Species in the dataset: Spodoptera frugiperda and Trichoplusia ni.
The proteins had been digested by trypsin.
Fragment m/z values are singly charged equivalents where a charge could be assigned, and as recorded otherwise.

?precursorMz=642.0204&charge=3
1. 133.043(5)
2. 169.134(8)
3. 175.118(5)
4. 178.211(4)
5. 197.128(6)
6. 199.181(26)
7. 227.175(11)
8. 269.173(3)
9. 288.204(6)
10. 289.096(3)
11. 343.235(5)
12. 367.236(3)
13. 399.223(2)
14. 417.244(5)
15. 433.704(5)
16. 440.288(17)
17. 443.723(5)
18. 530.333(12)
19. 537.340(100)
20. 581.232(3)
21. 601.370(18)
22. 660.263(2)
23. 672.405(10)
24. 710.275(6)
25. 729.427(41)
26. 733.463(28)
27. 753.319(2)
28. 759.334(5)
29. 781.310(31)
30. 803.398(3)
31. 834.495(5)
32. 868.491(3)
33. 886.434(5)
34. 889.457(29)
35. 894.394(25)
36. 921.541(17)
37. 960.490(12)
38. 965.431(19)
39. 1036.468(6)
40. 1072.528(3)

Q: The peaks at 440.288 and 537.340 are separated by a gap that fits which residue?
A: The gap equals 97.052 and corresponds to proline (P), which has a residue mass of 97.053.

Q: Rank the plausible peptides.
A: IIGDVSM[+15.9949]ATVSTPVPPPVK
Confidence: firm, 99%

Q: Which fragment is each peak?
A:
* 169.134 = int. PV-CO
* 197.128 = int. PV
* 199.181 = a2
* 227.175 = b2
* 269.173 = y5^2+
* 343.235 = y3
* 367.236 = y7^2+
* 399.223 = b4
* 440.288 = y4
* 537.340 = y5
* 733.463 = y7
* 803.398 = b8
* 886.434 = b9-H2O
* 921.541 = y9
* 1072.528 = b11-H2O

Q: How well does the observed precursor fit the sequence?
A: By calculation the m/z is 642.0202, which means an error of +0.3 ppm.

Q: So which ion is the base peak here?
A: The annotation at m/z 537.340 is y5, which stands for the last 5 residues (PPPVK), charge 1+.

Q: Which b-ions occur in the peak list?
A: b2, b4 and b8.